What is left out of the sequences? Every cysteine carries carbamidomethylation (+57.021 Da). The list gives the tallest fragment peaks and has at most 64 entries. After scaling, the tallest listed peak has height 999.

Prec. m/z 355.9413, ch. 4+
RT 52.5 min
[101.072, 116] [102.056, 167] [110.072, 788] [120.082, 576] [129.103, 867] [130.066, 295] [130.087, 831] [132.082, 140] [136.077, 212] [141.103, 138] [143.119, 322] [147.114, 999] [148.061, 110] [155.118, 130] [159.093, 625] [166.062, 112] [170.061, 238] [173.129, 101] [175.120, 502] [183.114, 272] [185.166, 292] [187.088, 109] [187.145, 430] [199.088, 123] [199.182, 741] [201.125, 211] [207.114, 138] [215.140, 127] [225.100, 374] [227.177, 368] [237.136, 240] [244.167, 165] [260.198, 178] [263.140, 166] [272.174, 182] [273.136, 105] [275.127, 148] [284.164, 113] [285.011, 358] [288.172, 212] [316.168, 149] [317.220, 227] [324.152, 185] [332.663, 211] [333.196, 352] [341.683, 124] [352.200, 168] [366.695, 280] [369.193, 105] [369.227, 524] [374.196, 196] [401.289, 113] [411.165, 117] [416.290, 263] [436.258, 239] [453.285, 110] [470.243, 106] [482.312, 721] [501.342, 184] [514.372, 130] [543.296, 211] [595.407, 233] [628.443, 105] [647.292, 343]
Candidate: VHHSEGITNLWK
Reliability: fairly confident, 90%
Mods: none
Precursor error: +7.2 ppm
Matched intensity: 34%
Backbone bonds with an ion: 5 of 11
Source protein: Cytochrome c oxidase subunit (COX13, Q5ALV9)
Taxon: Candida albicans
Neutral mass: 1419.736 Da
Residues whose order the peaks leave open: V1-H2, S4-G6, I7-L10
Peak annotations: 102.056 -> immonium E; 110.072 -> immonium H; 129.103 -> y1-H2O; 130.087 -> y1-NH3; 147.114 -> y1; 159.093 -> immonium W; 237.136 -> b2; 316.168 -> y2-NH3; 324.152 -> b6++; 333.196 -> y2; 374.196 -> b3; 411.165 -> internal HSEG; 543.296 -> y4-NH3; 647.292 -> b6

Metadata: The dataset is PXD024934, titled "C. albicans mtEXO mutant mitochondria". The biological source of the sample is Candida albicans. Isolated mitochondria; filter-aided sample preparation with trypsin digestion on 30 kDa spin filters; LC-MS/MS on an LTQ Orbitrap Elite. Conditions of this sample: material: isolated mitochondria; extract: FASP trypsin digest. Cleaved with trypsin. For these measurements the instrument was LTQ Orbitrap Elite and fragmentation was done by HCD.